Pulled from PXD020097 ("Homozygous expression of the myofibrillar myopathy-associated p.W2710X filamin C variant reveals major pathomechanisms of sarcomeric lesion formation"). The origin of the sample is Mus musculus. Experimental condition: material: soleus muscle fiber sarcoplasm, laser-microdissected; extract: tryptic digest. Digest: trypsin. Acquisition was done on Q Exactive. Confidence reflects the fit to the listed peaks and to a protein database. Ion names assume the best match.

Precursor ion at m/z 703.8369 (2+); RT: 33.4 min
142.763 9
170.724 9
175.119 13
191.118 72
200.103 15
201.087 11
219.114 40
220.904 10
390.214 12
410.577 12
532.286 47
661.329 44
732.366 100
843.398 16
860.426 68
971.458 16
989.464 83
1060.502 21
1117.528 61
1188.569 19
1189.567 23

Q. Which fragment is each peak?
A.
732.366	y(7)
989.464	y(9)
191.118	a(2)
860.426	y(8)
1117.528	y(11)
532.286	y(5)
661.329	y(6)
219.114	b(2)
1189.567	y(12) isotope
1060.502	y(10)
1188.569	y(12)
971.458	y(9)-H2O
843.398	y(8)-NH3
200.103	internal QA
175.119	y(1)
201.087	internal AE

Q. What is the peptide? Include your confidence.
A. AFAGAEQAETAANR (confidence 99%)

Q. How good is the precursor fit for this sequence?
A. Theoretical m/z = 703.8366, thus error = +0.5 ppm.

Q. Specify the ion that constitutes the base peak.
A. Assignment for m/z 732.366: y(7), i.e. the last 7 residues (AETAANR), charge 1+.

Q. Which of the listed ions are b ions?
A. b2.